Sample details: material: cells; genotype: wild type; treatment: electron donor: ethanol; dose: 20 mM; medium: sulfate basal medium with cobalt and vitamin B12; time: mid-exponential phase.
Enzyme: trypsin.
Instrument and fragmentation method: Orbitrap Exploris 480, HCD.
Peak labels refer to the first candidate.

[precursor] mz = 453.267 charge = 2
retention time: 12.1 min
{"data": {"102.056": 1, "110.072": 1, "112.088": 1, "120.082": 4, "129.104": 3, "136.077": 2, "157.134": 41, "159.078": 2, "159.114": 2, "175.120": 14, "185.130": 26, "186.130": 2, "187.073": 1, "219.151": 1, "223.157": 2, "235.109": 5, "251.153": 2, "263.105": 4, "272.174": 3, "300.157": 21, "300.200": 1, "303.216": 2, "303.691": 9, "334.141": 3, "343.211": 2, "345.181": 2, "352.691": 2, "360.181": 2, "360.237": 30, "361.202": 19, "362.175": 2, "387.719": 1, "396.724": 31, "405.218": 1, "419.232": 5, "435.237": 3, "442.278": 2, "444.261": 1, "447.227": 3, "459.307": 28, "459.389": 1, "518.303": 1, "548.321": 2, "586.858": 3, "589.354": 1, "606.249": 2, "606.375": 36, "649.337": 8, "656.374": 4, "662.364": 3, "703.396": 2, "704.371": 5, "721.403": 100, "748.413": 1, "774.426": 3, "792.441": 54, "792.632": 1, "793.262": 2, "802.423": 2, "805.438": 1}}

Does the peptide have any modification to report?
No.

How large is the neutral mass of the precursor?
Result 904.519 Da; calc: (m/z − 1.00728) × 2.

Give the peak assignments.
175.120 y1, 303.216 y2, 360.237 y3, 459.307 y4, 606.375 y5, 303.691 y5^2, 721.403 y6, 361.202 y6^2, 792.441 y7, 396.724 y7^2, 185.130 b2, 300.157 b3, 447.227 b4, 343.211 y3-NH3, 442.278 y4-NH3, 589.354 y5-NH3, 703.396 y6-H2O, 704.371 y6-NH3, 352.691 y6-NH3^2, 774.426 y7-H2O, 387.719 y7-H2O^2, 157.134 a2, 419.232 a4, 444.261 prec-H2O^2, 159.078 int AD-CO, 187.073 int AD, 235.109 int DF-CO, 263.105 int DF, 334.141 int ADF, 362.175 int DFV, 112.088 imm R-NH3, 120.082 imm F

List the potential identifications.
LADFVGKR
Probability correct: 99%
Not ruled out: n/a

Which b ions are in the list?
b2, b3 and b4.